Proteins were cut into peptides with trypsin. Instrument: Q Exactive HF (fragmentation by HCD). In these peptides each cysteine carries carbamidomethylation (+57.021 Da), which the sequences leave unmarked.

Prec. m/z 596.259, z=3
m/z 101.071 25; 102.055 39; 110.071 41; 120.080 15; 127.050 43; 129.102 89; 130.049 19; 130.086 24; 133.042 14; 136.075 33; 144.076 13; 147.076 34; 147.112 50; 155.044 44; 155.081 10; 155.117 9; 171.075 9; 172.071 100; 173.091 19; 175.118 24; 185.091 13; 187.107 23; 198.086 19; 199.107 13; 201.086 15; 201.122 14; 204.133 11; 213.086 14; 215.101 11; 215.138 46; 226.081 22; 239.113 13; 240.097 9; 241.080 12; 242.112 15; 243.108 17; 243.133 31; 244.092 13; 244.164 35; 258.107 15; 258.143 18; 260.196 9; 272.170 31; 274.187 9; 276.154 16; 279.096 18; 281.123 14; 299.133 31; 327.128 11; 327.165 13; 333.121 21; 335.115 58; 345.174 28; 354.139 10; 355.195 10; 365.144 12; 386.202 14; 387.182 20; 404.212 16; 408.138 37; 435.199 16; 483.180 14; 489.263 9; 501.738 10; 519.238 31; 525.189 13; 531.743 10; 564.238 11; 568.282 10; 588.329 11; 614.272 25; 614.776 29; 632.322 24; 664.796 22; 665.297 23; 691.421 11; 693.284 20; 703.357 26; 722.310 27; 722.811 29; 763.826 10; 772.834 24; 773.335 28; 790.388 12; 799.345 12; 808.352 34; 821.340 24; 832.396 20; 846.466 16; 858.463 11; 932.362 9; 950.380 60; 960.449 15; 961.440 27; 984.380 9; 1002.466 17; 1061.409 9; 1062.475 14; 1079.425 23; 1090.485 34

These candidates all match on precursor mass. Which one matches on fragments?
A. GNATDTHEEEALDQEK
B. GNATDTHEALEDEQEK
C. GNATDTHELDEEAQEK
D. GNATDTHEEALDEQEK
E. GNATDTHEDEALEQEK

A - GNATDTHEEEALDQEK. Matches among the b and y ions: 16 for A, 12 for B, 12 for C, 13 for D and 12 for E.

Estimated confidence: confident, 99%
Peak annotations: 172.071 b2+; 129.102 y1-H2O+; 147.112 y1+; 155.044 b2-NH3+; 110.071 imm. H; 102.055 imm. E; 808.352 y14++; 1090.485 y9+; 519.238 y4+; 722.811 y12++ 13C; 614.776 y10++ 13C; 773.335 y13++ 13C; 961.440 y8+; 722.310 y12++; 703.357 y6+; 101.071 imm. Q; 614.272 y10++; 130.086 y1-NH3+; 772.834 y13++; 632.322 y5+; 665.297 y11++ 13C; 664.796 y11++; 226.081 b3-NH3+; 387.182 y3-NH3+; 832.396 y7+; 258.143 y2-H2O+; 243.108 b3+; 276.154 y2+; 404.212 y3+; 386.202 y3-H2O+; 483.180 internal-DTHE; 144.076 a2+; 525.189 internal-HEEE; 799.345 y14-H2O++; 327.128 b4-NH3+; 354.139 internal-DTH; 763.826 y13-H2O++